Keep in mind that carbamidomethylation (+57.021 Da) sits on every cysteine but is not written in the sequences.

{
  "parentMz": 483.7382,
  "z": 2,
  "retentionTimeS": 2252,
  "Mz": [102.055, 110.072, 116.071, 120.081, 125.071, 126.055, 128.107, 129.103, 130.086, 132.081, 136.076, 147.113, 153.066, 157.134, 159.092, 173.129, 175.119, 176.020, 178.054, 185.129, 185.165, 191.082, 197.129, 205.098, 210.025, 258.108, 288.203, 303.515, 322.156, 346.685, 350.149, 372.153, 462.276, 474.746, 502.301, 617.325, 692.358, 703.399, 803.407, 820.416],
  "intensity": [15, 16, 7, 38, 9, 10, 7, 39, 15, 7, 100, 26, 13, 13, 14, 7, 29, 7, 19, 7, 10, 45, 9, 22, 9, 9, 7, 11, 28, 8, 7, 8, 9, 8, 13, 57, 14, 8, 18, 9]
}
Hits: {"YWDAANVK": "secure, 98%"}
Modified residues: none | Chemical formula: C45H63N11O13 | Theoretical neutral mass: 965.4607 Da | Bond coverage: 4 of 7 | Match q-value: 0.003 | Source protein: Peptide ABC transporter substrate-binding protein (KB449_21935, A0ABT6TL90) | Order not fixed by the main ion series: A4-V7
Matched peaks: 129.103 y1-18; 130.086 y1-17; 136.076 imm Y; 147.113 y1; 159.092 imm W; 258.108 internal DAA; 322.156 a2; 350.149 b2; 372.153 internal DAAN; 502.301 y5; 617.325 y6; 803.407 y7

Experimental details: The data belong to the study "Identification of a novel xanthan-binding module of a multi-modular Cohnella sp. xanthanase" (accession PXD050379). Sample from Cohnella sp. Culture supernatants in LDS buffer, short NuPAGE run, in-gel trypsin digestion; nanoLC C18 110 min gradient on Q Exactive HF-X, positive DDA HCD; MaxQuant LFQ. Experimental condition: strain: 56 VKM B-36720; genome: JAZDQE000000000; material: culture supernatant (secretome); extract: in-gel tryptic digest. Digested with trypsin. Fragmentation technique: HCD.